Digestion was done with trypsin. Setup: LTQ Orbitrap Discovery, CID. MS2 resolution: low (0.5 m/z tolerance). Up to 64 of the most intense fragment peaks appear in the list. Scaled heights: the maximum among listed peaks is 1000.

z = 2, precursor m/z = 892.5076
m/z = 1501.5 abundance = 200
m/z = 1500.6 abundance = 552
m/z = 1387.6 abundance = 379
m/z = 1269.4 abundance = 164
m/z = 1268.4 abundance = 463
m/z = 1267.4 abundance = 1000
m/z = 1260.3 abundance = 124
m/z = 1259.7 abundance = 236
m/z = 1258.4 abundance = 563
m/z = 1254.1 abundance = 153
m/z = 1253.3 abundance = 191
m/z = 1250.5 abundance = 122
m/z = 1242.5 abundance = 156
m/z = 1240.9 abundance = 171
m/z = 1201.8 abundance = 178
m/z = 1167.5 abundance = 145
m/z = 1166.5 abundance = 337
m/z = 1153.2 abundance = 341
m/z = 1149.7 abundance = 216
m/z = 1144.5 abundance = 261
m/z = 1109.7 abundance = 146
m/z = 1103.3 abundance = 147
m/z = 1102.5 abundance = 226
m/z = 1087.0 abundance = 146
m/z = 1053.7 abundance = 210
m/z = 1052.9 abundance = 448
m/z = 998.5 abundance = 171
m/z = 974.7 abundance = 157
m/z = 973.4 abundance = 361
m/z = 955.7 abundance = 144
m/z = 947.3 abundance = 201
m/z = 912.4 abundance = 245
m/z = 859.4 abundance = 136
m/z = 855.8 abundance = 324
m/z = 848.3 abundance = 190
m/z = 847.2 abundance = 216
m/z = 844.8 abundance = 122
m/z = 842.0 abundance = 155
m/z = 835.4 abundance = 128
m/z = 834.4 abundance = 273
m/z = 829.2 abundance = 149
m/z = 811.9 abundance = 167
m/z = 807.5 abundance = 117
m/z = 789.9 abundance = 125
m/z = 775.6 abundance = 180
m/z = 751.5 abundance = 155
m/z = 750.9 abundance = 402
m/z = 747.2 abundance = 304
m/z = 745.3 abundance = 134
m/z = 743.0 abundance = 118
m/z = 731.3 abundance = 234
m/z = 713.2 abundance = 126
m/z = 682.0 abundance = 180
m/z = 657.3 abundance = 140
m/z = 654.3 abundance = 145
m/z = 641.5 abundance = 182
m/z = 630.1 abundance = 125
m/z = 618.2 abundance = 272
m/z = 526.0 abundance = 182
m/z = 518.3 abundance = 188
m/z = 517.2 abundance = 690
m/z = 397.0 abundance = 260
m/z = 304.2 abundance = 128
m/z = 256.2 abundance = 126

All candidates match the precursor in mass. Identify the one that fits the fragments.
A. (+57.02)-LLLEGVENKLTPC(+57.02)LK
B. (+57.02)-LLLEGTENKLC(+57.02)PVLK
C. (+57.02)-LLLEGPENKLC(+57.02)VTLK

A, namely (+57.02)-LLLEGVENKLTPC(+57.02)LK. Per candidate, the matched b and y ions number 20 for A, 10 for B and 9 for C.

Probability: 0.90
Assignments:
256.2: a2
397.0: b3
517.2: y4
518.3: y4 13C
526.0: b4
618.2: y5
654.3: a6
682.0: b6
713.2: y6-H2O
731.3: y6
750.9: y13(2+)
807.5: y14(2+)
859.4: y7
973.4: y8
1102.5: y9
1166.5: b10
1167.5: b10 13C
1201.8: y10
1250.5: b11-NH3
1258.4: y11
1267.4: b11
1268.4: b11 13C
1387.6: y12
1500.6: y13
1501.5: y13 13C